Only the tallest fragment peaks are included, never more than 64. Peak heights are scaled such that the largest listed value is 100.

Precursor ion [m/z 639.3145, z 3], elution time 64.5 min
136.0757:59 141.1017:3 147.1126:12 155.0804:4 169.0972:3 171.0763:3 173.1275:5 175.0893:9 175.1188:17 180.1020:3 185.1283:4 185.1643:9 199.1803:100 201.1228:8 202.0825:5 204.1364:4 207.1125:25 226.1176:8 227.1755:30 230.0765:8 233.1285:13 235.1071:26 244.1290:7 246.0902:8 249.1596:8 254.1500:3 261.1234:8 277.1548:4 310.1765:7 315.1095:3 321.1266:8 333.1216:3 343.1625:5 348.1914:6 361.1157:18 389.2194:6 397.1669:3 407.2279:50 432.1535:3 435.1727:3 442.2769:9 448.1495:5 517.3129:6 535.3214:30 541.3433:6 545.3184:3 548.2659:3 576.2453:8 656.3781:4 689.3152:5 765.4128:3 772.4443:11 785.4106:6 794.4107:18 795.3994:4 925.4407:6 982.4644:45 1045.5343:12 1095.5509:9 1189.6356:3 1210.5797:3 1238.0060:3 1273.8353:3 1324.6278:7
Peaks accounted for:
mz,ion
147.1126,y1
310.1765,y2
407.2279,y3
535.3214,y4
794.4107,y7
925.4407,y8
982.4644,y9
1095.5509,y10
1210.5797,y11
1324.6278,y12
227.1755,b2
389.2194,y3-H2O
517.3129,y4-H2O
199.1803,a2
202.0825,int(ND-CO)
207.1125,int(YA-CO)
230.0765,int(ND)
233.1285,int(PY-CO)
235.1071,int(YA)
244.1290,int(DK)
246.0902,int(MN)
249.1596,int(LY-CO)
261.1234,int(PY)
277.1548,int(LY)
333.1216,int(GMGS)
343.1625,int(NDL)
348.1914,int(LYA)
361.1157,int(MND)
432.1535,int(AMND)
136.0757,Y immonium
Proposed peptide: ILYAMNDLGMGSDKPYK
Chance of being right: 99%
Molecular formula: C85H134N20O26S2; Matched intensity: 74%; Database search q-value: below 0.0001; Source protein: DNA gyrase subunit A (gyrA, A0A0B6ALX9); Location: 49-65; Neutral mass: 1914.922 Da; Residues the ladder does not order: Y3-M5, G11-D13

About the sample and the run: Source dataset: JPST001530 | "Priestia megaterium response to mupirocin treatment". Source species: Priestia megaterium NBRC 15308 = ATCC 14581. Sample details: strain: NBRC 15308 (ATCC 14581). The digestion used trypsin. Which instrument? Q Exactive.